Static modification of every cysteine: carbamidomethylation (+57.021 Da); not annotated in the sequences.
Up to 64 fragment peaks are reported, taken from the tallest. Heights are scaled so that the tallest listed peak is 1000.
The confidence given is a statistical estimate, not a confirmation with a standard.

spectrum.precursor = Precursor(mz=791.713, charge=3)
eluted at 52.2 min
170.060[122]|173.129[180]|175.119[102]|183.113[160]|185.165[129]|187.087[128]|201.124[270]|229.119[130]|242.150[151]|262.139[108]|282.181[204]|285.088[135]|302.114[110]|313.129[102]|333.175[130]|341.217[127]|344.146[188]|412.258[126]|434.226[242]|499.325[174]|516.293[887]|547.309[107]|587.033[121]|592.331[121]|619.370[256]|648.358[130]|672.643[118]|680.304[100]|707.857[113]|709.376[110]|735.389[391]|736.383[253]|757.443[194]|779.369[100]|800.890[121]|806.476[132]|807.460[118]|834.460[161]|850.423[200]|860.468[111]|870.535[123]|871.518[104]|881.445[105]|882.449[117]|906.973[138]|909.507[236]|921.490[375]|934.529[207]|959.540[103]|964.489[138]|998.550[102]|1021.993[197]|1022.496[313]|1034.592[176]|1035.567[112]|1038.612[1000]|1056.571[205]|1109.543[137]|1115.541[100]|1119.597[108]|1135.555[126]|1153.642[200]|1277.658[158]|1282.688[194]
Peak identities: 262.14 y2, 313.13 b3-H2O, 333.18 y3, 344.15 int DDL, 434.23 y4, 547.31 y5, 648.36 y6, 707.86 y13²⁺, 735.39 y7, 736.38 y14²⁺, 800.89 y15²⁺, 834.46 y8, 850.42 y16²⁺, 906.97 y17²⁺, 921.49 y9, 964.49 y18²⁺, 1021.99 y19²⁺, 1022.50 y19²⁺ M+1, 1277.66 y12
Candidate peptides:
#1 GSWDDLVEGHNELSVSTLTADK | 99%
Chemical formula: C101H157N27O39
Theoretical neutral mass: 2372.1132 Da
Intensity explained: 31%
Bond coverage: 16 of 21
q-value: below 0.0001
Species: Homo sapiens

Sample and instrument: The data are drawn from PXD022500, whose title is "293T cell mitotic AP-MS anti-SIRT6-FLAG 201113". The sample was obtained from Homo sapiens. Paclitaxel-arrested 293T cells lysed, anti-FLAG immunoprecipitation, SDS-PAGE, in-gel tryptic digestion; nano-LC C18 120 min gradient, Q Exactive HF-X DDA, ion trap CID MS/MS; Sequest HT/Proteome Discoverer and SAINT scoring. Conditions of this sample: strain: HEK293T; material: cells; treatment: paclitaxel (mitotic arrest); time: mitosis; medium: DMEM with 10% fetal bovine serum; extract: anti-FLAG immunoprecipitation, in-gel digest. Peptides were produced with trypsin as the protease. These are HCD spectra.